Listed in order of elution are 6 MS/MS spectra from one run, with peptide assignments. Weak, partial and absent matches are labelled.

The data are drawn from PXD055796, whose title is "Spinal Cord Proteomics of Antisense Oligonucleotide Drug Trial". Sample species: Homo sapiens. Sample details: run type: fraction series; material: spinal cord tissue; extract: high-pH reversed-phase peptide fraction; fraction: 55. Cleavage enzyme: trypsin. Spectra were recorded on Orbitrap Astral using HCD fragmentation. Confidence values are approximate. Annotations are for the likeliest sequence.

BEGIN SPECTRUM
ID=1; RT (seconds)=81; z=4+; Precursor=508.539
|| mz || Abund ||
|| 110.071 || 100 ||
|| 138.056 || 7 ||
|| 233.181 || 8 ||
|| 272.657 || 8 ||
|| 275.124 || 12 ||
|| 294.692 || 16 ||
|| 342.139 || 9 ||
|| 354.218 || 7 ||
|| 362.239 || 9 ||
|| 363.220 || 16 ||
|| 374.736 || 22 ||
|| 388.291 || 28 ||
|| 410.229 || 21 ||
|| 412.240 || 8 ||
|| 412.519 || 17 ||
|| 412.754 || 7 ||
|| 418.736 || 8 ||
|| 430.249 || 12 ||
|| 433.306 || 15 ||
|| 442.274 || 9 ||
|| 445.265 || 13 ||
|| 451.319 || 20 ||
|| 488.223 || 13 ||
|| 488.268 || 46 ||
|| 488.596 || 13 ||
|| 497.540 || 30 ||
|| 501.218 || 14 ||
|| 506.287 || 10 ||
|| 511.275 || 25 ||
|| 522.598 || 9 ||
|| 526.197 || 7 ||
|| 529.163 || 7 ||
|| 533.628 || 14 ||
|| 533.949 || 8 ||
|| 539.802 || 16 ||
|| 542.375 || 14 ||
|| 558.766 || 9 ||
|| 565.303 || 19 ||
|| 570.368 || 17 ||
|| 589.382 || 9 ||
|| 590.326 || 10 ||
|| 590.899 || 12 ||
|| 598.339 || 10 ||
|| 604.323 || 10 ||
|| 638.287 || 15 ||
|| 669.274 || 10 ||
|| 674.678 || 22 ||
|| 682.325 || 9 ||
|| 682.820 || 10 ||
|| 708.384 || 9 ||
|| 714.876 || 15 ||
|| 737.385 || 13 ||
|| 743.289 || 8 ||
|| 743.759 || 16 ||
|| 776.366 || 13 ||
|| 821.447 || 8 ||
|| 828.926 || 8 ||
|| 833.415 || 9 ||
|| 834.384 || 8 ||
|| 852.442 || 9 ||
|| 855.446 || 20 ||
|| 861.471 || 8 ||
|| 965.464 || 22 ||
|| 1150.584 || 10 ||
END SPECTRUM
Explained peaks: 451.319 y1 +K(tmtpro), 294.692 y2^2 +H, 363.220 y3^2 +H, 412.754 y4^2 +V, 598.339 y7^2 +EEI, 570.368 b2 +K(tmtpro)H, 354.218 b3^2 +H, 418.736 b4^2 +E, 604.323 b7^2 +EEI, 433.306 y1-H2O, 410.229 b4-NH3^2, 542.375 a2, 501.218 int(EEEI), 110.071 immonium H
Rank 1: K(tmtpro)HHEEEIVHHK(tmtpro)
Assignment confidence: probable
Runners-up: (tmtpro)-KHHEEEIVHHK(tmtpro) [unlikely]
The site of the modification is ambiguous.

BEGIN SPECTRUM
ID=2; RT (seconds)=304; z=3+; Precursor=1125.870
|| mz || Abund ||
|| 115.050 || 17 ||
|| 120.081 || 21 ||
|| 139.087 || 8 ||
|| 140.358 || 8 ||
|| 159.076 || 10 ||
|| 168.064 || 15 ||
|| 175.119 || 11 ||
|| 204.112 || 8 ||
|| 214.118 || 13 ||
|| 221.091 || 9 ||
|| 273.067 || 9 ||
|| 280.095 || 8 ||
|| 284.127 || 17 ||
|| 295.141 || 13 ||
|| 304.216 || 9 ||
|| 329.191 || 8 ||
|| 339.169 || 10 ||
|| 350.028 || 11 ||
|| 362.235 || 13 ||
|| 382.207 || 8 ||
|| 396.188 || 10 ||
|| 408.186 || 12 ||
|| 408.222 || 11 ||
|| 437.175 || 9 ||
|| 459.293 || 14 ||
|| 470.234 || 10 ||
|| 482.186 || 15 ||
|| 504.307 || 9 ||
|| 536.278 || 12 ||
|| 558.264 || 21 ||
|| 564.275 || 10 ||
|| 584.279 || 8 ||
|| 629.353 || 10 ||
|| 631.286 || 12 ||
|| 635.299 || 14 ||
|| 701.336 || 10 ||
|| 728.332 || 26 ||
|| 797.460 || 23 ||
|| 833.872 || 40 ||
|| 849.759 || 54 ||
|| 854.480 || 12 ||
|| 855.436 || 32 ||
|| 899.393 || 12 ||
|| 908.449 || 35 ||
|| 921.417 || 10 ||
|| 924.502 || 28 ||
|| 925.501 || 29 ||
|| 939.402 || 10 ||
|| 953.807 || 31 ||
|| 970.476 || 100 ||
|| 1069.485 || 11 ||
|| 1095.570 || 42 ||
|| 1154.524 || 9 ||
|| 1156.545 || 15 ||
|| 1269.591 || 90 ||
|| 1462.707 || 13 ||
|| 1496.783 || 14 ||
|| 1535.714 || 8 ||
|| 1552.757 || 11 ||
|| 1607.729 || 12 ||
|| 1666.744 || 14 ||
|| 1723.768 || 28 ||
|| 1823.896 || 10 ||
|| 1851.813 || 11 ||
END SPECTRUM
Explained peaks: 175.119 y1 +R, 329.191 y3 +GP, 701.336 y7, 970.476 y10 +P(ox)GV, 1156.545 y12 +GE, 1269.591 y13 +P(ox), 635.299 y13^2, 728.332 y15^2 +GE, 1666.744 y17 +NP, 833.872 y17^2, 1723.768 y18 +G, 1851.813 y19 +Q, 362.235 b1 +(tmtpro)-G, 459.293 b2 +P, 629.353 b4 +P(ox)G, 797.460 b6 +PA, 854.480 b7 +G, 925.501 b8 +A, 1095.570 b10 +P(ox)G, 1823.896 b17, 339.169 int(P(ox)GPA), 396.188 int(P(ox)GPQ), 558.264 int(PQGFQ), 120.081 immonium F
Rank 1: (tmtpro)-GPP(ox)GPAGAP(ox)GPQGFQGNPGEP(ox)GEP(ox)GVSGPMGPR
Assignment confidence: likely
Runners-up: none

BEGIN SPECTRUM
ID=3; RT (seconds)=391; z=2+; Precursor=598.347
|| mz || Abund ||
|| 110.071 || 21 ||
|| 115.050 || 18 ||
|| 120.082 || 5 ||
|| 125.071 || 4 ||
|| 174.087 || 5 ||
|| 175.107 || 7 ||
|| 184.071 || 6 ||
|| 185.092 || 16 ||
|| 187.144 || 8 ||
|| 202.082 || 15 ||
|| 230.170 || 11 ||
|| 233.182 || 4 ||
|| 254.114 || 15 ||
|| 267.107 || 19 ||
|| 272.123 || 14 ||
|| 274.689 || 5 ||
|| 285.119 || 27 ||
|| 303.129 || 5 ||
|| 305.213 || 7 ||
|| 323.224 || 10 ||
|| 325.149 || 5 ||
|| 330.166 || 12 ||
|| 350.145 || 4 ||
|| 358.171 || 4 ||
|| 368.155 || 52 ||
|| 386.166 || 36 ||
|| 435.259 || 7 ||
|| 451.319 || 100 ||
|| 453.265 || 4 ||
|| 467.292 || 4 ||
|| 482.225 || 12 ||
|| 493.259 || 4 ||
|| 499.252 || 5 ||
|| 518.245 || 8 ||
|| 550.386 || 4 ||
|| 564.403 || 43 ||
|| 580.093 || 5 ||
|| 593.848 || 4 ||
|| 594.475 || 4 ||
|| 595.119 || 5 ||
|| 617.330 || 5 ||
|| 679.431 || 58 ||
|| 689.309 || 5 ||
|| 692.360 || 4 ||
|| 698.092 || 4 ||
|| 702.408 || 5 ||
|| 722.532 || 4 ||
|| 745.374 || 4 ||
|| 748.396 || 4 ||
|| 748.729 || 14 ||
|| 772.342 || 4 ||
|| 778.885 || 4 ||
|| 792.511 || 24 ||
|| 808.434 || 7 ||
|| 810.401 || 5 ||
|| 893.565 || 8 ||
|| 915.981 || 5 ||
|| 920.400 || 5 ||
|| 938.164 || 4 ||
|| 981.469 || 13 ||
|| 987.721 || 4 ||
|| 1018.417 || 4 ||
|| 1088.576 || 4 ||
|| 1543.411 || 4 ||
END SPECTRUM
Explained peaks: 451.319 y1 +K(tmtpro), 564.403 y2 +L, 792.511 y4 +DI, 893.565 y5 +T, 202.082 b2 +NS, 303.129 b3 +T, 745.374 b7, 184.071 b2-H2O, 285.119 b3-H2O, 386.166 b4-H2O, 174.087 a2, 330.166 int(TDI), 305.213 whole tag
Rank 1: NSTTDILK(tmtpro)
Assignment confidence: possible
Runners-up: NSTTIDLK(tmtpro) [possible]
The peaks leave doubt about the order of one residue pair.

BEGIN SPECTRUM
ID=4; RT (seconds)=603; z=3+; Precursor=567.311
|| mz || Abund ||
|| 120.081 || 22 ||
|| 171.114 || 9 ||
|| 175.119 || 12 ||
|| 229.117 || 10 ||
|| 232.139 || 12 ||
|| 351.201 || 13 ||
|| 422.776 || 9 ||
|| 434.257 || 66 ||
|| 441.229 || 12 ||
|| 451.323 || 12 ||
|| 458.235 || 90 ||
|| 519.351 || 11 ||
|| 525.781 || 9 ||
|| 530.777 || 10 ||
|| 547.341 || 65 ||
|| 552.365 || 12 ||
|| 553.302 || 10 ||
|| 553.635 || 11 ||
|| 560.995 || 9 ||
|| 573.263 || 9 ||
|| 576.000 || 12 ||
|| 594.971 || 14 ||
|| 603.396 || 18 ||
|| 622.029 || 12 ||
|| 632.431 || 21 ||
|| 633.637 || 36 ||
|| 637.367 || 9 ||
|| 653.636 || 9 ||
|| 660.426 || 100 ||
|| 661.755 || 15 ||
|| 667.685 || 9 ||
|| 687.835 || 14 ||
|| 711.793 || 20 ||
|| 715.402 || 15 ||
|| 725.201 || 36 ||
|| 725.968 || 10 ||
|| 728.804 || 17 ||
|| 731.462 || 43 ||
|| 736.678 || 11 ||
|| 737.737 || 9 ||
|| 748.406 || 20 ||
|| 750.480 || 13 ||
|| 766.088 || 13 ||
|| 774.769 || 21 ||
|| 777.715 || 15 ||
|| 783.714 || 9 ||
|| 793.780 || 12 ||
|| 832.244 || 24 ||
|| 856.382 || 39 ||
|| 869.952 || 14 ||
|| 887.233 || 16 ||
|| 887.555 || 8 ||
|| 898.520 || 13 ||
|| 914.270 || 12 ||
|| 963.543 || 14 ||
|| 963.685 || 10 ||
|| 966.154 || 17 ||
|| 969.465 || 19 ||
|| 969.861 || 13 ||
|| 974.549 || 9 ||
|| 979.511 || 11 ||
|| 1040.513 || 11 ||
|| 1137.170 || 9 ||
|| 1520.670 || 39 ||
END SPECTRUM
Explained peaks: 175.119 y1 +R, 232.139 y2 +G, 458.235 y4 +PE, 573.263 y5 +D, 856.382 y8 +DS(-h2o)V, 969.465 y9 +L, 434.257 b1 +(tmtpro)-E, 547.341 b2 +L, 660.426 b3 +L, 731.462 b4 +A, 519.351 a2, 632.431 a3, 229.117 int(LD)
Rank 1: (tmtpro)-ELLALDS(-h2o)VDPEGR
Assignment confidence: possible
Runners-up: (tmtpro)-ELLALD(-h2o)SVDPEGR [possible]
The site of the modification is ambiguous.

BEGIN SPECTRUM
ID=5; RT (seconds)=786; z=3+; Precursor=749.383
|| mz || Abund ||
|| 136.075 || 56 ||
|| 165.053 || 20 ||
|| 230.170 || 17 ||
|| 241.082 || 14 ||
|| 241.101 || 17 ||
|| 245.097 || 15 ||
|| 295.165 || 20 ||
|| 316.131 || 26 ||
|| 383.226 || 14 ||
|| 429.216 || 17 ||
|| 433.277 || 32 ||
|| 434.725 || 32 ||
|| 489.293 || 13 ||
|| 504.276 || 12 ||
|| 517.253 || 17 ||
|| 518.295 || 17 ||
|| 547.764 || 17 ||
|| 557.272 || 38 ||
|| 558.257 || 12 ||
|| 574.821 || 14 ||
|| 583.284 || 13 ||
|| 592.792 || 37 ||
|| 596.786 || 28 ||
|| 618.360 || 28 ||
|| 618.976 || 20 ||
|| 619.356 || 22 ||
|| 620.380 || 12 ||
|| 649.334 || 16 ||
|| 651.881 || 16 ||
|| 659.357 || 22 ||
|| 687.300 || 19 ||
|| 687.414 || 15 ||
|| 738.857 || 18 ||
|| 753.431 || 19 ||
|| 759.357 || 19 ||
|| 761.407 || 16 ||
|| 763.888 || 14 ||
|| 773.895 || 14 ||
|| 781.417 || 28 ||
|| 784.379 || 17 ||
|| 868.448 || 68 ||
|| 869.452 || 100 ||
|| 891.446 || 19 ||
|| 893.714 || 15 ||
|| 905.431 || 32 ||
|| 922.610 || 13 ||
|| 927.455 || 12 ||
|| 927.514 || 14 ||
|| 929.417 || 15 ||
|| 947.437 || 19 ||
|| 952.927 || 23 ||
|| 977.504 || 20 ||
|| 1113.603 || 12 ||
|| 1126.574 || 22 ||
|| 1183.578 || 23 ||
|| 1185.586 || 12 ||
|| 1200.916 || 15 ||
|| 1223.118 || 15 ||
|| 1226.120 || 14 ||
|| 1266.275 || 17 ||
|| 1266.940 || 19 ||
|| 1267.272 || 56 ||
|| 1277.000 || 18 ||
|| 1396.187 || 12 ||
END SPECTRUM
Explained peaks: 295.165 y2 +IY, 433.277 b1 +(tmtpro)-Q, 618.360 b3 +GQ, 781.417 b4 +Y, 868.448 b5 +S, 1183.578 b8 +PM(ox)A, 136.075 immonium Y
Rank 1: (tmtpro)-QGQYSPM(ox)AIEEQVAVIY
Assignment confidence: possible
Runners-up: (tmtpro)-QGQYSP(ox)MAIEEQVAVIY [unlikely]
The site of the modification is ambiguous.

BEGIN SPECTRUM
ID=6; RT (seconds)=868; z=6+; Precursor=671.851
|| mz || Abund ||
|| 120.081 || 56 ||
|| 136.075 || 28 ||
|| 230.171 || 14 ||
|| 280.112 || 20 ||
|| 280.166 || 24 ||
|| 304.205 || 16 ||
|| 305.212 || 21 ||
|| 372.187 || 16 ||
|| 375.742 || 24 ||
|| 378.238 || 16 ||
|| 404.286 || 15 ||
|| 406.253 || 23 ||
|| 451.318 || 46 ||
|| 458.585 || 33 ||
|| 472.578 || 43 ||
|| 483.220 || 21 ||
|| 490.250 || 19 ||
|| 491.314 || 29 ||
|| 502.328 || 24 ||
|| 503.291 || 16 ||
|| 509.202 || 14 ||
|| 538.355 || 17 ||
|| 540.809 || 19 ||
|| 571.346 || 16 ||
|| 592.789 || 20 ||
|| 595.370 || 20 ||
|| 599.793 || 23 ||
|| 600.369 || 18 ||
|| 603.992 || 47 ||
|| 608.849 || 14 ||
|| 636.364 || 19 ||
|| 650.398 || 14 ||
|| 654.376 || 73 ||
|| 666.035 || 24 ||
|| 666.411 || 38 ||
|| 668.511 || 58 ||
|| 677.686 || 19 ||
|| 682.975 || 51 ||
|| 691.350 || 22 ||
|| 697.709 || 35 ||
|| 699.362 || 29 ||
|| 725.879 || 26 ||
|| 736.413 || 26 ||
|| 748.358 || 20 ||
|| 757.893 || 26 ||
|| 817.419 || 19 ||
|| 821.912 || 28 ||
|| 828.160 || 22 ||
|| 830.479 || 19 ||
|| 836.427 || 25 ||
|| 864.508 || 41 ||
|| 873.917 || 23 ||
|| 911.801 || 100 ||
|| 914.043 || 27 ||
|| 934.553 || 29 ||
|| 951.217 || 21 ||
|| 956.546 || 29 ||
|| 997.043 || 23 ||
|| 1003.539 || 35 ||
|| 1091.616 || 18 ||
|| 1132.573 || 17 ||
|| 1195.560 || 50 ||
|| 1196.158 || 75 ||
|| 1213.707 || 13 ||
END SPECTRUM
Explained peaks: 451.318 y1 +K(tmtpro), 538.355 y2 +S, 595.370 y3 +G, 666.411 y4 +A, 1003.539 y12^2, 404.286 b1 +(tmtpro)-V, 491.314 b2 +S, 654.376 b3 +Y, 864.508 b5 +PL, 636.364 b3-H2O, 668.511 prec-H2O^6, 483.220 int(PEQQ), 120.081 immonium F, 136.075 immonium Y, 305.212 whole tag
Rank 1: (tmtpro)-VSYPLC(cam)FIFSSPVGC(cam)K(tmtpro)PEQQMMYAGSK(tmtpro) selected as M+2
Assignment confidence: probable
Runners-up: none